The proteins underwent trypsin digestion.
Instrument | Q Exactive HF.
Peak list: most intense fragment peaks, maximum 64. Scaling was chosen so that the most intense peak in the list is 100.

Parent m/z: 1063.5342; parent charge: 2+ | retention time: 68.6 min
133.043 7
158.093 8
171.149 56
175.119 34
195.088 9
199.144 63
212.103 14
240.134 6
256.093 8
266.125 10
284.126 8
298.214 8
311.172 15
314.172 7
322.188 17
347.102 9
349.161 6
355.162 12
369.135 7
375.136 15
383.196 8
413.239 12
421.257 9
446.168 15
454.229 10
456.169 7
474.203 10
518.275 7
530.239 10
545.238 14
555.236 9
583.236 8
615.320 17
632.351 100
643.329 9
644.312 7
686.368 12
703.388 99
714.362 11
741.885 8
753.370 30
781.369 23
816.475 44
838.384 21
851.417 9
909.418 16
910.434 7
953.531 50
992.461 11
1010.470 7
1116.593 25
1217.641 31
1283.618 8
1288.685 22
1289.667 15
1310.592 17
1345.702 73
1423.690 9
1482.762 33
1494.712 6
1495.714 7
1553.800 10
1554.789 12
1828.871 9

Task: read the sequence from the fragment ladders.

The precursor at m/z 1063.5342, charge 2+, has a neutral mass of 2125.054 Da.

We read the y series from the C-terminus, starting from water plus a proton (19.018):
y1 175.119: +156.101 = R
y2 322.188: +147.069 = F
y3 421.257: +99.069 = V
y5 632.351: +211.094 = a gap that could be N + P
y6 703.388: +71.037 = A
y7 816.475: +113.087 = L/I
y8 953.531: +137.056 = H
y9 1116.593: +163.062 = Y
y10 1217.641: +101.048 = T
y11 1288.685: +71.044 = A
y12 1345.702: +57.017 = G
y13 1482.762: +137.060 = H
y14 1553.800: +71.038 = A
y16 1828.871: +275.071 = a gap that could be C(+57.02) + D
Between the last y ion and the whole peptide (MH+): 297.19 = a stretch of undetermined residues

Series: b; read from: N-terminus; start: a proton (1.007):
b2 199.144: +198.137 = a gap consistent with V + V
b3 298.214: +99.070 = V
b4 413.239: +115.025 = D
b6 644.312: +231.073 = a gap that could be A + C(+57.02)
b7 781.369: +137.057 = H
b8 838.384: +57.015 = G
b9 909.418: +71.034 = A
b10 1010.470: +101.052 = T
b12 1310.592: +300.122 = a gap that could be H + Y, or N + W
b13 1423.690: +113.098 = L/I
b14 1494.712: +71.022 = A

Given the precursor mass, the b ion at 413.239 and the y ion at 1553.800 break bonds that are 160.03 apart: C(+57.02)

Result: <198.137>VDC[Carbamidomethyl]AHGATYHLA<211.094>VFR, incomplete where a mass is shown. L stands for leucine or isoleucine, which have the same mass.

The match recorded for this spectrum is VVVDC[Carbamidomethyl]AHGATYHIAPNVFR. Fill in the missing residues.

198.137 Da is VV, whose residues add up to 198.137.
211.094 Da is PN, whose residues add up to 211.096.
Total: 2125.053 Da calculated, 2125.054 Da from the precursor.

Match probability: 99%
Peak identities: 175.119 = y1; 322.188 = y2; 421.257 = y3; 632.351 = y5; 703.388 = y6; 816.475 = y7; 953.531 = y8; 1116.593 = y9; 1217.641 = y10; 1288.685 = y11; 1345.702 = y12; 1482.762 = y13; 741.885 = y13++; 1553.800 = y14; 1828.871 = y16; 199.144 = b2; 298.214 = b3; 413.239 = b4; 644.312 = b6; 781.369 = b7; 838.384 = b8; 909.418 = b9; 1010.470 = b10; 1310.592 = b12; 1423.690 = b13; 1494.712 = b14; 158.093 = y1-NH3; 518.275 = y4-NH3; 615.320 = y5-NH3; 686.368 = y6-NH3; 992.461 = b10-H2O; 171.149 = a2; 753.370 = a7; 195.088 = internal HG; 212.103 = internal PN; 266.125 = internal AHG; 311.172 = internal PNV; 314.172 = internal VVD; 347.102 = internal DC[Carbamidomethyl]A; 369.135 = internal C[Carbamidomethyl]AH; 375.136 = internal VDC[Carbamidomethyl]; 446.168 = internal VDC[Carbamidomethyl]A; 474.203 = internal VVDC[Carbamidomethyl]; 133.043 = imm C(cam); 1495.714 = b14 13C